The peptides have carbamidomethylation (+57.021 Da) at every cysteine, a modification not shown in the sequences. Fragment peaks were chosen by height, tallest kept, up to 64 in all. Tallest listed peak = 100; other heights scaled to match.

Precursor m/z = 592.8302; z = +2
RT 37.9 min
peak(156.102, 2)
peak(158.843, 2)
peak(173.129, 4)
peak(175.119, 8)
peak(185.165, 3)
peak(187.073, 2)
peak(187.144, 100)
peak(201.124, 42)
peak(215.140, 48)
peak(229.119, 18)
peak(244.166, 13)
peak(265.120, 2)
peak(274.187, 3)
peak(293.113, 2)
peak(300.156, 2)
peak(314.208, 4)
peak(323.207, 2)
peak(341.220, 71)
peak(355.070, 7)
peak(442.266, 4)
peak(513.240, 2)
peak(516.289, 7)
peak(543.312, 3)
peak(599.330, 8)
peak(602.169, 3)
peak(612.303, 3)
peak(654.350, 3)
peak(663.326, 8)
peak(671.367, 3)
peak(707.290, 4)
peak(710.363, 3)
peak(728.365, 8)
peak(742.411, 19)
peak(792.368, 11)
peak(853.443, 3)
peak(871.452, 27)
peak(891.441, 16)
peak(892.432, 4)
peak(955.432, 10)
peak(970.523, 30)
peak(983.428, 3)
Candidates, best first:
1) TLVEAQTTPPK, probability 99%
PTMs: none; Chemical formula: C52H89N13O18; Calculated mass: 1183.6449 Da; Measured neutral mass: 1183.646 Da; Stretches of unproven order: T1-L2, P10-K11
Peak annotations: 244.166 is y(2); 341.220 is y(3); 442.266 is y(4); 543.312 is y(5); 671.367 is y(6); 742.411 is y(7); 871.452 is y(8); 970.523 is y(9); 215.140 is b(2); 314.208 is b(3); 323.207 is y(3)-H2O; 654.350 is y(6)-NH3; 853.443 is y(8)-H2O; 187.144 is a(2); 201.124 is internal VE-CO; 229.119 is internal VE; 300.156 is internal VEA

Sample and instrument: Recorded for this sample: organism: Thalassiosira pseudonana; strain: CCMP1335; material: whole cells; treatment: cobalt added (no zinc); time: log phase; medium: EDTA-buffered trace metal seawater medium. Protease used: trypsin. The experiment used Q Exactive as its mass spectrometer.